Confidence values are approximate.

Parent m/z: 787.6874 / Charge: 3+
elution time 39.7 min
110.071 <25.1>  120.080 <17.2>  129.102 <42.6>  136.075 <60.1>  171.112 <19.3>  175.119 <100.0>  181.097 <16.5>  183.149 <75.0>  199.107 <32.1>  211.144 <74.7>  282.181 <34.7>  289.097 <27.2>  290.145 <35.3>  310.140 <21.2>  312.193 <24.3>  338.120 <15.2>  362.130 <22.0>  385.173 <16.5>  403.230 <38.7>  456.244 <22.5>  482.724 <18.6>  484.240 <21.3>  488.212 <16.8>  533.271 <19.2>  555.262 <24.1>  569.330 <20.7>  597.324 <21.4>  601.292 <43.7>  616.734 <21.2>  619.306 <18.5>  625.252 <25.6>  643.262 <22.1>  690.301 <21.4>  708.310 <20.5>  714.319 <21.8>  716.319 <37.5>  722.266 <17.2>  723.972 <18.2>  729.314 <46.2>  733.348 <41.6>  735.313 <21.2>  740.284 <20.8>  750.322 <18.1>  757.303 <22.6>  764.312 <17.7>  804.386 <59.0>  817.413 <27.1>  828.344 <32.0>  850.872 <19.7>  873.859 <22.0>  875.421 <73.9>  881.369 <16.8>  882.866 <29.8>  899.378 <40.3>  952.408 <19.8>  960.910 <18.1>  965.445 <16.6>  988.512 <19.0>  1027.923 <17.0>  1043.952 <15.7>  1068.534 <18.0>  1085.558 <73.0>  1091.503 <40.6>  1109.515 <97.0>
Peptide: LPTEGVGYM[+15.9949]C[+57.0215]QPLAANSEIDR with an aluminium ion in place of three protons (+23.958 Da); the site is not settled
ID confidence: fairly confident
Peak assignments: 136.075 is immonium Y, 171.112 is int PT-CO, 175.119 is y1, 181.097 is int PT-H2O, 183.149 is a2, 199.107 is int PT, 211.144 is b2, 282.181 is int PLA, 289.097 is int C[+57.0215]Q, 290.145 is y2, 312.193 is b3, 385.173 is int PTEG, 403.230 is y3, 484.240 is int PTEGV, 555.262 is y10++, 569.330 is a6, 597.324 is b6, 625.252 is y5-H2O, 643.262 is y5, 690.301 is y12-H2O++, 740.284 is y6-NH3, 757.303 is y6, 764.312 is y13-NH3++, 817.413 is b8, 828.344 is y7, 850.872 is y15-CH4SO++, 873.859 is y15-H2O++, 881.369 is y8-H2O, 882.866 is y15++, 899.378 is y8, 960.910 is y17++, 1091.503 is y10-H2O, 1109.515 is y10

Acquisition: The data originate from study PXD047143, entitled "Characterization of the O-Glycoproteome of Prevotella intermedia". Organism(s): Prevotella intermedia ATCC 25611 = DSM 20706. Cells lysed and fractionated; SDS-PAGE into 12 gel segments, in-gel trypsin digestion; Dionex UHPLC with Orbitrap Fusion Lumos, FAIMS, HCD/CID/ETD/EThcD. Sample conditions: strain: ATCC 25611. Proteolytic enzyme: trypsin. Note that the instrument was Orbitrap Fusion Lumos.